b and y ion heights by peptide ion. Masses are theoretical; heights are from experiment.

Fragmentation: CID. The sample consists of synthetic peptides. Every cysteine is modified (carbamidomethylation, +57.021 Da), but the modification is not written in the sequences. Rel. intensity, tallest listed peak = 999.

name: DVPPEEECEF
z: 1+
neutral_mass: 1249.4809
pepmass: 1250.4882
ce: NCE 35
mz_array: [796.336, 939.340, 956.367, 1036.393, 1085.409, 1135.461]
intensity_array: [20, 10, 20, 999, 90, 30]
annotation: ["b(7)", "y(7)", "b(8)", "y(8)", "b(9)", "y(9)"]

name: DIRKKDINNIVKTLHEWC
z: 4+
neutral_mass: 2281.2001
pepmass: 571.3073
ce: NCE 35
mz_array: [179.048, 321.208, 365.128, 378.722, 423.184, 435.264, 487.232, 492.285, 494.170, 513.314, 536.766, 549.307, 551.333, 590.638, 597.020, 605.849, 631.229, 633.337, 650.329, 655.383, 685.370, 702.060, 707.351, 719.430, 744.313, 756.436, 763.893, 821.406, 845.361, 895.026, 959.547, 973.456]
intensity_array: [70, 30, 40, 20, 10, 20, 20, 30, 20, 40, 30, 70, 30, 40, 170, 120, 40, 10, 20, 170, 20, 999, 20, 50, 10, 20, 20, 40, 40, 30, 20, 30]
annotation: ["y(1)", "b(5) 2+", "y(2)", "b(6) 2+", "y(6) 2+", "b(7) 2+", "y(7) 2+", "b(8) 2+", "y(3)", "b(4)", "y(8) 2+", "b(9) 2+", "b(14) 3+", "y(14) 3+", "b(15) 3+", "b(10) 2+", "y(4)", "y(15) 3+", "y(10) 2+", "b(11) 2+", "y(16) 3+", "b(17) 3+", "y(11) 2+", "b(12) 2+", "y(5)", "b(6)", "y(12) 2+", "y(13) 2+", "y(6)", "b(15) 2+", "b(16) 2+", "y(7)"]

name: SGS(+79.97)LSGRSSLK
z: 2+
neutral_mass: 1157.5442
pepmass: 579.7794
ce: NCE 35
mz_array: [260.197, 295.685, 312.059, 347.229, 367.711, 424.253, 425.143, 434.261, 450.185, 506.727, 507.753, 536.263, 590.362, 647.383, 725.298, 734.416, 812.330, 847.500, 899.362, 1012.446]
intensity_array: [70, 40, 70, 80, 70, 999, 30, 230, 230, 20, 719, 40, 50, 230, 110, 450, 40, 300, 40, 160]
annotation: ["y(2)", "y(5) 2+", "b(3)", "y(3)", "y(7) 2+", "y(8) 2+", "b(4)", "y(4)", "b(9) 2+", "b(10) 2+", "y(9) 2+", "y(10) 2+", "y(5)", "y(6)", "b(7)", "y(7)", "b(8)", "y(8)", "b(9)", "b(10)"]

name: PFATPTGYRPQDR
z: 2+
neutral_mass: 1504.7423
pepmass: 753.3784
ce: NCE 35
mz_array: [316.166, 417.213, 514.266, 515.257, 545.275, 595.799, 631.318, 671.358, 672.335, 704.852, 991.500, 992.491, 1089.544, 1331.638]
intensity_array: [91, 45, 91, 363, 182, 91, 136, 91, 91, 136, 272, 91, 91, 999]
annotation: ["b(3)", "b(4)", "b(5)", "y(4)", "y(9) 2+", "y(10) 2+", "y(11) 2+", "y(5)", "b(7)", "y(12) 2+", "b(9)", "y(8)", "y(9)", "b(12)"]

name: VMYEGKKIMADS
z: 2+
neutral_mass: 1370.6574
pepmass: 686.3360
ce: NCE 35
mz_array: [221.077, 231.116, 292.114, 354.673, 394.180, 396.718, 423.154, 425.229, 475.262, 489.750, 523.222, 536.238, 540.783, 571.282, 576.301, 580.244, 633.815, 636.802, 664.333, 708.339, 792.428, 836.433, 849.450, 949.518, 978.492, 1080.558, 1141.556, 1151.595]
intensity_array: [30, 100, 20, 10, 70, 10, 60, 50, 10, 20, 90, 40, 90, 759, 140, 50, 999, 440, 170, 50, 80, 80, 390, 220, 210, 150, 340, 60]
annotation: ["y(2)", "b(2)", "y(3)", "b(6) 2+", "b(3)", "y(7) 2+", "y(4)", "y(8) 2+", "b(8) 2+", "y(9) 2+", "b(4)", "y(5)", "b(9) 2+", "y(10) 2+", "b(10) 2+", "b(5)", "b(11) 2+", "y(11) 2+", "y(6)", "b(6)", "y(7)", "b(7)", "y(8)", "b(8)", "y(9)", "b(9)", "y(10)", "b(10)"]

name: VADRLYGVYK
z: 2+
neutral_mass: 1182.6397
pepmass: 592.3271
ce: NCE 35
mz_array: [310.176, 409.245, 437.743, 442.241, 449.761, 466.266, 507.274, 519.274, 542.793, 555.325, 629.329, 718.388, 742.413, 775.410, 874.478, 898.515, 1013.541, 1037.542, 1084.579]
intensity_array: [370, 30, 20, 70, 380, 140, 60, 20, 100, 60, 70, 160, 50, 140, 999, 20, 40, 500, 20]
annotation: ["y(2)", "y(3)", "b(8) 2+", "b(4)", "y(7) 2+", "y(4)", "y(8) 2+", "b(9) 2+", "y(9) 2+", "b(5)", "y(5)", "b(6)", "y(6)", "b(7)", "b(8)", "y(7)", "y(8)", "b(9)", "y(9)"]

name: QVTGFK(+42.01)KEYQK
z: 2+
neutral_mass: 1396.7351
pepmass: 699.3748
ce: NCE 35
mz_array: [228.134, 275.171, 329.182, 352.192, 386.203, 433.243, 438.235, 480.761, 506.777, 533.272, 535.287, 562.293, 567.277, 585.811, 626.322, 635.346, 703.377, 831.472, 960.515, 1012.546, 1069.568, 1123.578, 1251.637, 1269.684]
intensity_array: [30, 160, 40, 30, 40, 10, 949, 290, 30, 90, 70, 90, 859, 40, 270, 420, 170, 160, 829, 10, 20, 769, 999, 350]
annotation: ["b(2)", "y(2)", "b(3)", "b(6) 2+", "b(4)", "y(6) 2+", "y(3)", "b(8) 2+", "y(7) 2+", "b(5)", "y(8) 2+", "b(9) 2+", "y(4)", "y(9) 2+", "b(10) 2+", "y(10) 2+", "b(6)", "b(7)", "b(8)", "y(7)", "y(8)", "b(9)", "b(10)", "y(10)"]

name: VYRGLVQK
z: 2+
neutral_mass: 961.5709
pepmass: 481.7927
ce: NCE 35
mz_array: [147.113, 263.139, 275.171, 344.711, 350.727, 374.240, 408.740, 419.240, 432.259, 476.262, 544.345, 589.346, 688.414, 700.446, 816.473, 863.510]
intensity_array: [120, 20, 90, 70, 50, 130, 70, 100, 90, 10, 100, 320, 999, 110, 839, 20]
annotation: ["y(1)", "b(2)", "y(2)", "b(6) 2+", "y(6) 2+", "y(3)", "b(7) 2+", "b(3)", "y(7) 2+", "b(4)", "y(5)", "b(5)", "b(6)", "y(6)", "b(7)", "y(7)"]

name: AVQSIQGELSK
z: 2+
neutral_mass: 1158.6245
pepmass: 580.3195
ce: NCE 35
mz_array: [171.113, 234.145, 299.171, 347.229, 386.203, 476.271, 495.267, 499.287, 533.293, 544.801, 627.346, 661.352, 684.367, 774.436, 813.410, 861.468, 926.494, 989.526, 1013.526]
intensity_array: [30, 80, 130, 120, 70, 40, 999, 220, 440, 40, 150, 739, 30, 110, 70, 490, 100, 190, 70]
annotation: ["b(2)", "y(2)", "b(3)", "y(3)", "b(4)", "y(4)", "y(9) 2+", "b(5)", "y(5)", "y(10) 2+", "b(6)", "y(6)", "b(7)", "y(7)", "b(8)", "y(8)", "b(9)", "y(9)", "b(10)"]

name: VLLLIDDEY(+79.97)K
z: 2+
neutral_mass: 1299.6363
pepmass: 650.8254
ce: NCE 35
mz_array: [213.160, 326.244, 375.123, 390.142, 439.328, 488.207, 519.185, 544.749, 552.412, 601.291, 634.212, 667.439, 749.239, 782.466, 862.323, 911.508, 975.407, 1088.491, 1154.538, 1201.575]
intensity_array: [190, 440, 150, 220, 390, 60, 80, 589, 380, 330, 280, 80, 819, 30, 999, 100, 699, 669, 120, 20]
annotation: ["b(2)", "b(3)", "y(5) 2+", "y(2)", "b(4)", "y(7) 2+", "y(3)", "y(8) 2+", "b(5)", "y(9) 2+", "y(4)", "b(6)", "y(5)", "b(7)", "y(6)", "b(8)", "y(7)", "y(8)", "b(9)", "y(9)"]

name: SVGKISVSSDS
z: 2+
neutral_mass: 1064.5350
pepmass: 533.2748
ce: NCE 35
mz_array: [187.108, 221.077, 243.158, 244.129, 308.109, 372.224, 395.141, 423.240, 440.225, 480.753, 485.308, 489.759, 494.209, 572.340, 581.241, 671.409, 694.325, 758.441, 822.420, 845.473, 879.442, 960.500]
intensity_array: [160, 100, 10, 20, 40, 70, 360, 30, 70, 779, 170, 150, 140, 150, 100, 549, 120, 120, 40, 140, 999, 30]
annotation: ["b(2)", "y(2)", "b(5) 2+", "b(3)", "y(3)", "b(4)", "y(4)", "b(9) 2+", "y(9) 2+", "b(10) 2+", "b(5)", "y(10) 2+", "y(5)", "b(6)", "y(6)", "b(7)", "y(7)", "b(8)", "y(8)", "b(9)", "y(9)", "b(10)"]

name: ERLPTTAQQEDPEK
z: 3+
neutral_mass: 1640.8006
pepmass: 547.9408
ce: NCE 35
mz_array: [200.121, 276.155, 286.151, 349.695, 373.208, 385.214, 399.235, 437.201, 449.243, 472.720, 488.235, 496.288, 513.272, 523.243, 577.794, 597.336, 617.278, 622.294, 635.307, 678.836, 683.833, 698.383, 745.336, 748.355, 756.886, 769.420, 873.395, 897.479, 944.432]
intensity_array: [30, 30, 30, 30, 575, 681, 61, 515, 999, 272, 348, 30, 818, 91, 515, 121, 726, 61, 530, 61, 45, 257, 939, 363, 15, 363, 484, 121, 45]
annotation: ["b(3) 2+", "y(2)", "b(2)", "b(6) 2+", "y(3)", "b(7) 2+", "b(3)", "y(7) 2+", "b(8) 2+", "y(8) 2+", "y(4)", "b(4)", "b(9) 2+", "y(9) 2+", "b(10) 2+", "b(5)", "y(5)", "y(11) 2+", "b(11) 2+", "y(12) 2+", "b(12) 2+", "b(6)", "y(6)", "b(13) 2+", "y(13) 2+", "b(7)", "y(7)", "b(8)", "y(8)"]